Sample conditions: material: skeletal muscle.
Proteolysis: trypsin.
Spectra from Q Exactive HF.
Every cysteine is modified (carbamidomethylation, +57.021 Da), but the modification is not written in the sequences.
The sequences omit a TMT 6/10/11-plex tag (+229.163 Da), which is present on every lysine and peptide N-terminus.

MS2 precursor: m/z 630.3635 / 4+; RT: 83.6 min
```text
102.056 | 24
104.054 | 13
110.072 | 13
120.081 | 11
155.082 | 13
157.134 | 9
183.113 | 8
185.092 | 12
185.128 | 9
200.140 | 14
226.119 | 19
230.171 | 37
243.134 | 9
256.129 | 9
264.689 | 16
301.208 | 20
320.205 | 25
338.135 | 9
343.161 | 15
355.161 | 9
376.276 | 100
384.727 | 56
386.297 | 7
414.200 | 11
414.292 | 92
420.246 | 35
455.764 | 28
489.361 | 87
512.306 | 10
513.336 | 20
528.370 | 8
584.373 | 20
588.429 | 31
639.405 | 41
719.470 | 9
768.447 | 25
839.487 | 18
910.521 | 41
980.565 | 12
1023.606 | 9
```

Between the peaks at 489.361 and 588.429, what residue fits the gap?
The two peaks differ by 99.068; this matches valine (V), residue mass 99.068.

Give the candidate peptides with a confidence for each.
ALPQEAAIETTAISSSMVIK
How sure: confident, 99%

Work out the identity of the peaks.
imm. E = 102.056, imm. M = 104.054, int AI-28 = 157.134, int AI = 185.128, int PQ = 226.119, cleaved tag = 230.171, int IE = 243.134, b1 = 301.208, int PQE = 355.161, y1 = 376.276, a2 = 386.297, b2 = 414.292, y2 = 489.361, y3 = 588.429, b4 = 639.405, y4 = 719.470, b5 = 768.447, b6 = 839.487, b7 = 910.521, y7 = 980.565, b8 = 1023.606

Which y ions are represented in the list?
y1, y2, y3, y4 and y7.

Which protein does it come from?
Titin (Ttn, A2ASS6), residues 18353 to 18372.